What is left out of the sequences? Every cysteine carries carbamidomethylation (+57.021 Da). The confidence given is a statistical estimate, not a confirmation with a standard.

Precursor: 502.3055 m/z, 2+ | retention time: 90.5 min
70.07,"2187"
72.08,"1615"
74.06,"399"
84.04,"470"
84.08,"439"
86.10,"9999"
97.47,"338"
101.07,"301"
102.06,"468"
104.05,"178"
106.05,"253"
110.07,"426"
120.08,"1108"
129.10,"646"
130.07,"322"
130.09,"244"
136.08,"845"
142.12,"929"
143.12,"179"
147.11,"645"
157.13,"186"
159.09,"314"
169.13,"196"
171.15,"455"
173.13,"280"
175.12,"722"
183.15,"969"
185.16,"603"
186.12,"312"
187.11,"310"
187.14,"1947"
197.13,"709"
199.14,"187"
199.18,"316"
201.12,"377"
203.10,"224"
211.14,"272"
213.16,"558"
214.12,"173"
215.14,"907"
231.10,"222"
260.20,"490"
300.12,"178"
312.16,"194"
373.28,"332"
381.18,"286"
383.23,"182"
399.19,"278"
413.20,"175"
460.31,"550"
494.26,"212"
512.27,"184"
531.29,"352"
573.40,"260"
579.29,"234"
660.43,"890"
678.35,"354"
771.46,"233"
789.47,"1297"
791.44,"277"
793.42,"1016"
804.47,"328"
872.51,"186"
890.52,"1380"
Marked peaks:
86.10: immonium L/I
187.14: a2
890.52: y8
789.47: y7
215.14: b2
660.43: y6
197.13: b2-H2O
129.10: y1-H2O
147.11: y1
460.31: y4
260.20: y2
84.04: immonium E-H2O
102.06: immonium E
84.08: immonium K-NH3
74.06: immonium T
201.12: int. SL
373.28: y3
173.13: int. SL-CO
573.40: y5
130.09: y1-NH3
771.46: y7-H2O
203.10: int. TE-CO
231.10: int. TE
872.51: y8-H2O
413.20: b4-H2O
Matches:
1) ITESLSLLK [98%]
Calculated mass: 1002.5961 Da; Error: +0.3 ppm; Bond coverage: 8 of 8; Order not shown by the fragments: none

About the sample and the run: Organism: Mus musculus. Protein cleavage by trypsin. The measurements used Q Exactive Plus as the mass spectrometer and HCD for fragmentation.